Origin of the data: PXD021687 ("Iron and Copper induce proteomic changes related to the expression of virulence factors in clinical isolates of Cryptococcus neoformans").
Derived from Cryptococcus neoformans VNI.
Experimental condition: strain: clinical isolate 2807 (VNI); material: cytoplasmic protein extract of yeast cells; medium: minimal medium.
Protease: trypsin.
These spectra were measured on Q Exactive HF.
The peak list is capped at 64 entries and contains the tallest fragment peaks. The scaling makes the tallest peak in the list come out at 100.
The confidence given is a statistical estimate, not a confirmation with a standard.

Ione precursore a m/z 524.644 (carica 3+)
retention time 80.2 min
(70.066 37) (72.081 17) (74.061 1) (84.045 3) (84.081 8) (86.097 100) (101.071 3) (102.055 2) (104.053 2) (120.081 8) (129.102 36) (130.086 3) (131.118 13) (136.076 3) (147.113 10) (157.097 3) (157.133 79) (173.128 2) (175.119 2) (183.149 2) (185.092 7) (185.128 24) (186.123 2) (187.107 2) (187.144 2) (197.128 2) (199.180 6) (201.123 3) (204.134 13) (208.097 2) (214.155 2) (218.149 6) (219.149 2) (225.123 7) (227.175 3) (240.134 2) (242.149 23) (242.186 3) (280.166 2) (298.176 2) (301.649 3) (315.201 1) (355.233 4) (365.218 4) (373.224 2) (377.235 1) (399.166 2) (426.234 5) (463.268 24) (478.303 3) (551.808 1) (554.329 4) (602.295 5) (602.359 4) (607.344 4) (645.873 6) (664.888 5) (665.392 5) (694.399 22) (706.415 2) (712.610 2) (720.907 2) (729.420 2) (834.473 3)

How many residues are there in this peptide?
A total of 15 residues.

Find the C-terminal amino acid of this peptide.
Lysine (K)

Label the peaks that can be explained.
{"70.07": "imm(P)", "72.08": "imm(V)", "74.06": "y1++", "84.05": "imm(E-H2O)", "84.08": "imm(K-NH3)", "86.10": "imm(L/I)", "101.07": "imm(Q)", "102.06": "imm(E)", "120.08": "imm(F)", "129.10": "y1-H2O", "130.09": "y1-NH3", "147.11": "y1", "157.10": "internal PS-CO", "157.13": "a2", "185.09": "internal PS", "185.13": "b2", "186.12": "internal KG", "201.12": "y2-NH3", "214.16": "internal LQ-CO", "218.15": "y2", "242.15": "internal LQ", "280.17": "internal IPS-H2O", "298.18": "internal IPS", "365.22": "y3", "426.23": "internal PSLQ", "463.27": "y13+++", "478.30": "y4", "554.33": "internal PSLQK", "602.36": "y11++", "607.34": "y5", "645.87": "y12++", "694.40": "y13++", "706.42": "y6", "834.47": "y8"}

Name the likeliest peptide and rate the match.
AIPSLQKGAVEIFAK
Posterior probability: 0.99